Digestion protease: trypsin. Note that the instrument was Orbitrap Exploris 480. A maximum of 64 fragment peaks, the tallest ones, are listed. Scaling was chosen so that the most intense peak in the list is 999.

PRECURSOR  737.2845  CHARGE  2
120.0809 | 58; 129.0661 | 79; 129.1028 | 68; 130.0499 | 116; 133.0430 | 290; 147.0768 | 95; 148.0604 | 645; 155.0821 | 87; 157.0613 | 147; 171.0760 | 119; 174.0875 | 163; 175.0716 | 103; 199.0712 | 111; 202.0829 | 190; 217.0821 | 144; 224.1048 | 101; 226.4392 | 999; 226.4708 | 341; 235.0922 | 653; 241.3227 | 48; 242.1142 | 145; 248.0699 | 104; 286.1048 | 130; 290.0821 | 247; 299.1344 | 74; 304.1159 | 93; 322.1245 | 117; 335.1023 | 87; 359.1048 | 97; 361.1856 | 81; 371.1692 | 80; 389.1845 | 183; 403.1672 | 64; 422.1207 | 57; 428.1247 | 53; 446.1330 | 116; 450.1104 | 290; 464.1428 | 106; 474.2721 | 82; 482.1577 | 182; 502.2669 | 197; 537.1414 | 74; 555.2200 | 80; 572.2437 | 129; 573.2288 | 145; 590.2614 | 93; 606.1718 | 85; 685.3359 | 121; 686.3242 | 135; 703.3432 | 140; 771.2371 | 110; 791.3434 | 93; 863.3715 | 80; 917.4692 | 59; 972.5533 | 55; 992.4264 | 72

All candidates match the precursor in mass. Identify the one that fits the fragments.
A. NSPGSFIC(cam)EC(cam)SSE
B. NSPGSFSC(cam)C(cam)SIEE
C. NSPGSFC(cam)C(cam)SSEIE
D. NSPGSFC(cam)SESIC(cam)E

Choice A, NSPGSFIC(cam)EC(cam)SSE.

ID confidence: 99%
Identified fragments:
120.0809 F immonium
130.0499 y1-H2O
133.0430 C(cam) immonium
147.0768 internal SS-CO
148.0604 y1
155.0821 internal PG
157.0613 internal SS-H2O
174.0875 a2
175.0716 internal SS
202.0829 b2
217.0821 y2-H2O
224.1048 internal SPG-H2O
235.0922 y2
242.1142 internal SPG
248.0699 internal C(cam)S
290.0821 internal C(cam)E
299.1344 b3
304.1159 y3-H2O
322.1245 y3
335.1023 internal C(cam)SS
389.1845 internal PGSF
403.1672 internal IC(cam)E
450.1104 internal C(cam)EC(cam)
464.1428 y4-H2O
482.1577 y4
502.2669 internal PGSFI
537.1414 internal C(cam)EC(cam)S
572.2437 b6-H2O
573.2288 b6-NH3
590.2614 b6
685.3359 b7-H2O
686.3242 b7-NH3
703.3432 b7
771.2371 y6
863.3715 b8
992.4264 b9